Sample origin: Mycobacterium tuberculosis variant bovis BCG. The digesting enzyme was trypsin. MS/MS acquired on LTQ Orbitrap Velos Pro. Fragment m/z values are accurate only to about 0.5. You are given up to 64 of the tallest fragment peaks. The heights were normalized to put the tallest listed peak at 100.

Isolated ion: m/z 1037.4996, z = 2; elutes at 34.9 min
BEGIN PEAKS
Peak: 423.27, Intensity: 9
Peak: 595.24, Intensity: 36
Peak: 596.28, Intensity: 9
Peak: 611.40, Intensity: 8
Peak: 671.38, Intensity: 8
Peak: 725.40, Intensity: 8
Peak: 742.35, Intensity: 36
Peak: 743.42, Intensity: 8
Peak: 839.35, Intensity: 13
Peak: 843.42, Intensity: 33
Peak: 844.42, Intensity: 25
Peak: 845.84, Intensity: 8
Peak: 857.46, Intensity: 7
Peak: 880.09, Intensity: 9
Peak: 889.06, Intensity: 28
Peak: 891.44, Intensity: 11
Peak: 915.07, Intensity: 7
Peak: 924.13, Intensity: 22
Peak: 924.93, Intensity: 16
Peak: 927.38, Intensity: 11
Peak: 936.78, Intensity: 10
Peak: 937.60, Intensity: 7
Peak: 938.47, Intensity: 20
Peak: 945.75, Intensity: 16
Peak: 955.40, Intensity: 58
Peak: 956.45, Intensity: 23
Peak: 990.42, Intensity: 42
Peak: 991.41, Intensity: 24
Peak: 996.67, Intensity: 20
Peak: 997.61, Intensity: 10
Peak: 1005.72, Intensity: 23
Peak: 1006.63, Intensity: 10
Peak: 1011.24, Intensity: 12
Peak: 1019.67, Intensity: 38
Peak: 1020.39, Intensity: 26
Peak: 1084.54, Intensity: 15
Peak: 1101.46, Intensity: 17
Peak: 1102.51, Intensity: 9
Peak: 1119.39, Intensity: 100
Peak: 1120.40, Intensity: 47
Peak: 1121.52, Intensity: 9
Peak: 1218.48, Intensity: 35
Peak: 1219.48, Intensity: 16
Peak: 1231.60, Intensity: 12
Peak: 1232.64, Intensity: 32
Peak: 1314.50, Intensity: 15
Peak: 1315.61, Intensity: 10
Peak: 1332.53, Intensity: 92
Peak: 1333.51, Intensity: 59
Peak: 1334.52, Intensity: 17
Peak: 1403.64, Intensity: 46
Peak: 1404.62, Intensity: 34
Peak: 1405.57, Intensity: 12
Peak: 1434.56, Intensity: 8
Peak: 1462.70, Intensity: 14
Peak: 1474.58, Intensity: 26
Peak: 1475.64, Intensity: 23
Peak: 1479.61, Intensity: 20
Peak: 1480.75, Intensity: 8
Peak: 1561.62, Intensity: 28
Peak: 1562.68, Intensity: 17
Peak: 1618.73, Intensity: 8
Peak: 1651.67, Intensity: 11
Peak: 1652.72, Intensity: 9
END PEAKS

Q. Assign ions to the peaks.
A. y4 (423.27), y6 (595.24), y6 iso1 (596.28), b7 (671.38), b8-NH3 (725.40), b8 or y7 (742.35), b9-NH3 (839.35), y8 (843.42), y16^2 (845.84), y17^2 (889.06), b10-NH3 (938.47), b10 (955.40), b10 iso1 (956.45), y9 (990.42), y9 iso1 (991.41), b11 (1084.54), y10-H2O (1101.46), y10-H2O iso1 (1102.51), y10 (1119.39), y10 iso1 (1120.40), y11 (1218.48), y11 iso1 (1219.48), b12 (1231.60), y12-H2O or b13-H2O (1314.50), y12 (1332.53), y12 iso1 (1333.51), y13 (1403.64), y13 iso1 (1404.62), b14-NH3 (1462.70), y14 (1474.58), y14 iso1 (1475.64), b14 (1479.61), b14 iso1 (1480.75), y15 (1561.62), y15 iso1 (1562.68), b16 (1651.67), b16 iso1 (1652.72)

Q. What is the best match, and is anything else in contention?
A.
- ALLSQSAANVEM(ox)TFGDGHPI | 99%

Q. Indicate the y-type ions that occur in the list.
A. y4, y6, y8, y9, y10, y11, y12, y13, y14, y15, y16 and y17.

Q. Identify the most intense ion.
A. mz=1119.39; ion=y10; description=the last 10 residues (EMTFGDGHPI), charge 1+

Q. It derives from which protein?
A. Acetoacetate decarboxylase (ADC) (CAB90_03939, A0A2I7WCS9), residues 217 to 236; the same sequence is also encoded elsewhere (other genes: 4).